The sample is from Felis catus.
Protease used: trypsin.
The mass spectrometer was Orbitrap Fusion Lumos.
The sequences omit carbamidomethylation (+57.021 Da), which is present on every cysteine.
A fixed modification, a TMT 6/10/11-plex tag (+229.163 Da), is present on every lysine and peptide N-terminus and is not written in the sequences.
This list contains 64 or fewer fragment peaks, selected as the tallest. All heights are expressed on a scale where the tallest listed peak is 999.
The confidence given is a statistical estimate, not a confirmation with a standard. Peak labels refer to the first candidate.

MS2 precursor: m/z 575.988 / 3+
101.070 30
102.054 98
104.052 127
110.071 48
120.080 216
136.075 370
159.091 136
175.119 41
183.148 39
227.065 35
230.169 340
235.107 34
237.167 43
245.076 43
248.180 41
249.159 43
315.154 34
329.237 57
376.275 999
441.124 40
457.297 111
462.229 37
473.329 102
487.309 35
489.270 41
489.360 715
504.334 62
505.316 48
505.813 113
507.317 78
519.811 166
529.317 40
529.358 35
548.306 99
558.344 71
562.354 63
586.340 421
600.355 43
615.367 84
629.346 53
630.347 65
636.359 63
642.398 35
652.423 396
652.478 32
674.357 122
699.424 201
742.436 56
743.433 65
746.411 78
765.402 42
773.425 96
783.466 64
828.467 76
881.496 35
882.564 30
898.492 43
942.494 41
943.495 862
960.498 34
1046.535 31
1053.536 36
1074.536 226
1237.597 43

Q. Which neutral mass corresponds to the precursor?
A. The expression (m/z − 1.00728) × 3 evaluates to 1724.942 Da.

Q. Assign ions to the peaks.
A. 376.275 y1 +K, 489.360 y2 +L, 652.423 y3 +Y, 783.466 y4 +M, 898.492 y5 +D, 329.237 b1 +V, 457.297 b2 +Q, 586.340 b3 +E, 699.424 b4 +L, 828.467 b5 +E, 943.495 b6 +D, 1074.536 b7 +M, 1237.597 b8 +Y, 558.344 a3, 1046.535 a7, 227.065 internal ED-18, 245.076 internal ED, 101.070 immonium Q, 102.054 immonium E, 104.052 immonium M, 136.075 immonium Y, 230.169 tag ion

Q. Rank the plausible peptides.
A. {"VQELEDMYLK": 0.99}

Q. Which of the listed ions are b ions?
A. b1, b2, b3, b4, b5, b6, b7 and b8.

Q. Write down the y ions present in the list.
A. y1, y2, y3, y4 and y5.

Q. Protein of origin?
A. PH domain-containing protein (SWAP70, A0ABI7Y772), residues 419 to 428.

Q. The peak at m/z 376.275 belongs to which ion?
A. m/z 376.275: y1, the last residue (K), charge 1+.